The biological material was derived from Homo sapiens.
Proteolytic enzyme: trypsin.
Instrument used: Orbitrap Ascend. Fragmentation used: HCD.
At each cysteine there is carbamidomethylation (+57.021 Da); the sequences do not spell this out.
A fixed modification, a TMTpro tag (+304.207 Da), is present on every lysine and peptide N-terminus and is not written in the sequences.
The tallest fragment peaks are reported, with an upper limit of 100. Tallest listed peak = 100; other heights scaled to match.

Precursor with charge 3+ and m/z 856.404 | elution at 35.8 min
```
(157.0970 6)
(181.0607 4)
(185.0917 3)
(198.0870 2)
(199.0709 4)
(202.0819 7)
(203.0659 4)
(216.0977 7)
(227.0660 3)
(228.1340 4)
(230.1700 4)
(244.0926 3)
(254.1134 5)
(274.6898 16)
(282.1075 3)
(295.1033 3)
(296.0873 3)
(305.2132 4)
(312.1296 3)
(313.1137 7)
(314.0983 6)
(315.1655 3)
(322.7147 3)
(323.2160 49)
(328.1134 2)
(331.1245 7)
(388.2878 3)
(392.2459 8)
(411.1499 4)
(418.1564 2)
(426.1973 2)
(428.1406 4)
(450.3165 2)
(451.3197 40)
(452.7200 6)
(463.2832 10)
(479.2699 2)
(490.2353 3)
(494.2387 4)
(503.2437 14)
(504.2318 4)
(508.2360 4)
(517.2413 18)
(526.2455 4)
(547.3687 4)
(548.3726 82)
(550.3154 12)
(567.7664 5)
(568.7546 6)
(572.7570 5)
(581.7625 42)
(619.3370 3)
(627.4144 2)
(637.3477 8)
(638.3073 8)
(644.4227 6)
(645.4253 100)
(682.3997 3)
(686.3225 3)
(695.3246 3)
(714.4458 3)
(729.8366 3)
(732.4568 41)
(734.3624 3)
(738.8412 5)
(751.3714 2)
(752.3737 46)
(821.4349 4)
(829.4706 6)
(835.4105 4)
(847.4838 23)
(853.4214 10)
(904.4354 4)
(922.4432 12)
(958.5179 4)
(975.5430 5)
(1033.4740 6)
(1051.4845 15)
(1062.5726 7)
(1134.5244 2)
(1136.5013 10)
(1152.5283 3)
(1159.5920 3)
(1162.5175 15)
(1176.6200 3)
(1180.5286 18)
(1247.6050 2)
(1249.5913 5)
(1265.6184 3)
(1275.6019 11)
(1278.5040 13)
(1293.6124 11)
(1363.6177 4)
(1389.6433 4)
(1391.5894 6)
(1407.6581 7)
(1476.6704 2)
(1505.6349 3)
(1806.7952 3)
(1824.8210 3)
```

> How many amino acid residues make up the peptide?
Number of residues: 18.

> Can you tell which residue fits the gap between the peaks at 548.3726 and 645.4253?
The step is 97.0527; proline (P) has residue mass 97.0528 and matches it.

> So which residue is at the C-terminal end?
Lysine, i.e. K.

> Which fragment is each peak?
451.3197 y(1) +K, 548.3726 y(2) +P, 274.6898 y(2)^2+, 645.4253 y(3) +P, 323.2160 y(3)^2+, 732.4568 y(4) +S, 847.4838 y(5) +D, 975.5430 y(6) +Q, 1062.5726 y(7) +S, 1176.6200 y(8) +N, 392.2459 b(1) +S, 463.2832 b(2) +A, 550.3154 b(3) +S, 637.3477 b(4) +S, 752.3737 b(5) +D, 853.4214 b(6) +T, 1278.5040 b(9) +S[Phospho]EE, 1391.5894 b(10) +L, 1505.6349 b(11) +N, 627.4144 y(3)-18, 714.4458 y(4)-18, 829.4706 y(5)-18, 958.5179 y(6)-17, 479.2699 y(6)-18^2+, 1159.5920 y(8)-17, 619.3370 b(4)-18, 734.3624 b(5)-18, 835.4105 b(6)-18, 922.4432 b(7)-98, 1051.4845 b(8)-98, 1180.5286 b(9)-98, 1293.6124 b(10)-98, 1407.6581 b(11)-98, 157.0970 SP-28 internal, 185.0917 SP internal, 198.0870 SQ-18 internal, 202.0819 NS internal, 203.0659 SD internal, 216.0977 SQ internal, 228.1340 LN internal, 244.0926 QD internal, 313.1137 SQD-18 internal, 315.1655 LNS internal, 331.1245 SQD internal, 418.1564 SQDS internal, 305.2132 intact tag

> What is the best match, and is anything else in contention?
SASSDTS[Phospho]EELNSQDSPPK
Reliability: confident

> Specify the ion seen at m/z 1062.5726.
m/z 1062.5726 is assigned as y(7), that is, the last 7 residues (SQDSPPK), charge 1+.

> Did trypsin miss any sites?
Count: 0.

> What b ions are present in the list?
b1, b2, b3, b4, b5, b6, b9, b10 and b11.

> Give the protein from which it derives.
Na(+)/H(+) exchange regulatory cofactor NHE-RF1 (NHERF1, O14745), residues 288 to 305.